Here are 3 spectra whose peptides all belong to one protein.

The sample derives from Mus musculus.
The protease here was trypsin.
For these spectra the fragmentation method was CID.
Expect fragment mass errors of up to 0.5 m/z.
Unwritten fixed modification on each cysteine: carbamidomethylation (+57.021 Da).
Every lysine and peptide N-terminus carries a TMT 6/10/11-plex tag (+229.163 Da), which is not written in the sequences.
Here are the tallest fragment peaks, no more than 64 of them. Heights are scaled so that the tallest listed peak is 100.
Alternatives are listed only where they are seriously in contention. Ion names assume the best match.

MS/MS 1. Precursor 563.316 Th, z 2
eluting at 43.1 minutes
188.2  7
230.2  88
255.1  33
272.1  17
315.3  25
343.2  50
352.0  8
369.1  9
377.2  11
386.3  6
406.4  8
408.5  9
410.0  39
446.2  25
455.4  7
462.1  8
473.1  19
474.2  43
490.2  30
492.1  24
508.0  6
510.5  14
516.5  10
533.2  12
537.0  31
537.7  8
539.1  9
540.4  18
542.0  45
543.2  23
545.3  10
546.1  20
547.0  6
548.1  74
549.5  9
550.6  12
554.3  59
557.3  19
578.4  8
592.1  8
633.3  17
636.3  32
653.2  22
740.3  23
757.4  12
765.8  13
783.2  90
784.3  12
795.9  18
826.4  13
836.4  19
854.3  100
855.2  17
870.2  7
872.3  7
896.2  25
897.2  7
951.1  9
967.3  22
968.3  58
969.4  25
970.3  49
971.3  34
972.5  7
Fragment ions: 272.1 [y2], 315.3 [a1], 343.2 [b1], 369.1 [y3-NH3], 386.3 [y3], 462.1 [a2], 473.1 [y4], 490.2 [b2], 554.3 [prec-H2O++], 636.3 [y5], 653.2 [b3], 740.3 [b4], 783.2 [y6], 784.3 [y6 13C], 826.4 [a5], 836.4 [b5-H2O], 854.3 [b5], 855.2 [b5 13C]
Likeliest peptide: LFYSNPR
Confidence: 99%

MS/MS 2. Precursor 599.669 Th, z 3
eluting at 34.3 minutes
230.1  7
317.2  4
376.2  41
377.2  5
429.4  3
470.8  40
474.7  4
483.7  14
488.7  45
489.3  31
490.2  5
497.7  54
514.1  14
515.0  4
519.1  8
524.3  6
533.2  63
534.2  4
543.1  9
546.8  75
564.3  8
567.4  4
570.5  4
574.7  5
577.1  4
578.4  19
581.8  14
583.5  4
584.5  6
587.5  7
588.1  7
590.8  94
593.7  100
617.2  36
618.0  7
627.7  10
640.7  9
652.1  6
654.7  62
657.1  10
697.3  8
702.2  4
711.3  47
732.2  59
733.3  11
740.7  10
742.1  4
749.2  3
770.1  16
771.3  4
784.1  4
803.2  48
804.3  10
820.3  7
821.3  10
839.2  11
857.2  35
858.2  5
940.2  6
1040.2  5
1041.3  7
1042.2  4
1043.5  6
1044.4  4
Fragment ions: 376.2 [y1], 377.2 [y1 13C], 470.8 [y6++], 489.3 [y2], 490.2 [y2 13C], 497.7 [b7++], 514.1 [y7++], 533.2 [b8++], 543.1 [b3], 581.8 [b9-H2O++], 590.8 [b9++], 593.7 [prec-H2O+++], 617.2 [y3], 627.7 [y9++], 654.7 [b10++], 657.1 [b4], 711.3 [b11++], 732.2 [y4], 733.3 [y4 13C], 740.7 [y11++], 770.1 [b5], 771.3 [b5 13C], 803.2 [y5], 804.3 [y5 13C], 839.2 [b6-H2O], 857.2 [b6], 858.2 [b6 13C], 940.2 [y6]
Likeliest peptide: SPENISHADQLK
Confidence: 99%

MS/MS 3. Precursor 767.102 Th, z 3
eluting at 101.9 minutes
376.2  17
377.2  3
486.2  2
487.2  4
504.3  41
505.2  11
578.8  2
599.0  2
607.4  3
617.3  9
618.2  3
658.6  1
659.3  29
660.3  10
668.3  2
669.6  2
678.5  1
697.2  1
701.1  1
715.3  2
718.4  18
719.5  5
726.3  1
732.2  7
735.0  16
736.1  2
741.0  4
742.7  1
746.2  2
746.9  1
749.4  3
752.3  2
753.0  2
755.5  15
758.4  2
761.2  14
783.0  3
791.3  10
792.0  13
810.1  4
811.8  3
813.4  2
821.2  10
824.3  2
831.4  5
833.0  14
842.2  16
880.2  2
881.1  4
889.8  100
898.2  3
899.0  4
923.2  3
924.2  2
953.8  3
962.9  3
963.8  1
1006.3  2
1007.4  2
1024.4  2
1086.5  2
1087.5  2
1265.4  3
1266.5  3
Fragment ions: 376.2 [y1], 377.2 [y1 13C], 487.2 [y2-NH3], 504.3 [y2], 505.2 [y2 13C], 578.8 [y8++], 607.4 [y9++], 617.3 [y3], 618.2 [y3 13C], 659.3 [b4], 660.3 [b4 13C], 718.4 [y4], 719.5 [y4 13C], 735.0 [b12++], 761.2 [prec-H2O+++], 791.3 [b13++], 821.2 [y13++], 831.4 [y5], 833.0 [b14-H2O++], 842.2 [b14++], 889.8 [b15-H2O++], 1086.5 [b8]
Likeliest peptide: TQTVPNTDGPDLLTLQK
Confidence: 99%

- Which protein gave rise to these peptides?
  Cyclin-dependent kinase-like 5 (Cdkl5, Q3UTQ8).

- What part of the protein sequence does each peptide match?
  LFYSNPR (237-243), SPENISHADQLK (761-772), TQTVPNTDGPDLLTLQK (790-806).

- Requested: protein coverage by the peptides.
  Covered residues: 36/938 (4%).